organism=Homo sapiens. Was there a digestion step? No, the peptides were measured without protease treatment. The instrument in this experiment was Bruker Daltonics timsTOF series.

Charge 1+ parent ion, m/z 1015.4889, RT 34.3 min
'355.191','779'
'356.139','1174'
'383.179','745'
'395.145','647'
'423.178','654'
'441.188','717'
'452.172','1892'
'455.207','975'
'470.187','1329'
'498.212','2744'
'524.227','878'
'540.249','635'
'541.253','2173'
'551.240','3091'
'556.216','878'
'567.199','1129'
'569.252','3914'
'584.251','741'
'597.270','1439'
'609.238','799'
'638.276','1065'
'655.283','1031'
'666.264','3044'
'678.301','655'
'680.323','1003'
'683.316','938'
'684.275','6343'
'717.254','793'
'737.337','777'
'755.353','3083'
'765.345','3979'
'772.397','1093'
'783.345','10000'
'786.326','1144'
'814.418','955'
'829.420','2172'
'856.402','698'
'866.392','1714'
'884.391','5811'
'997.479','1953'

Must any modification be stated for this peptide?
No reportable modification.

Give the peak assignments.
y7+ 772.397
y8+ 829.420
b5+ 470.187
b6+ 569.252
b7+ 684.275
b8+ 783.345
b9+ 884.391
b5-H2O+ 452.172
b6-H2O+ 551.240
b7-H2O+ 666.264
b8-H2O+ 765.345
b9-H2O+ 866.392
a6+ 541.253
a8+ 755.353
a9+ 856.402
precursor-H2O+ 997.479
internal PEVD 441.188

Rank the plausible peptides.
GEGPEVDVTL (near certain)